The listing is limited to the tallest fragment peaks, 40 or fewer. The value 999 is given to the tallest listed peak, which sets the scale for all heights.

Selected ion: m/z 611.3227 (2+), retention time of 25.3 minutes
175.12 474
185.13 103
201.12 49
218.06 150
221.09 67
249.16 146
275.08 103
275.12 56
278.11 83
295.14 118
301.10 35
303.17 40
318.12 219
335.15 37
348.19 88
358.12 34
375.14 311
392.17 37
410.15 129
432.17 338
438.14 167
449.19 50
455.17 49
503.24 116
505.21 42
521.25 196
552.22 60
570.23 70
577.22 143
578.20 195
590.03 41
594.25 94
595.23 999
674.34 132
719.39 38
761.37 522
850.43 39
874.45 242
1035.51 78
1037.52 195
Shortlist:
1. ALYISGQWQR [99%]
Precursor error: +0.5 ppm
Explained intensity: 29%
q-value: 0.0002
Precursor neutral mass: 1220.631 Da
Stretches of unproven order: A1-L2, G6-Q9
Fragment ions: {"y1": 175.12, "b2": 185.13, "b3": 348.19, "y5": 674.34, "y6": 761.37, "y7": 874.45, "y8": 1037.52}

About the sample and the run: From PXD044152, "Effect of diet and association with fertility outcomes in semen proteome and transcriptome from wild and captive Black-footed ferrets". Sample species: Mustela nigripes. The sample: material: semen (pooled by diet group); method: C18 nanoLC 60 min, Orbitrap Exploris 480, data-dependent acquisition. The protein sample was treated with trypsin for digestion.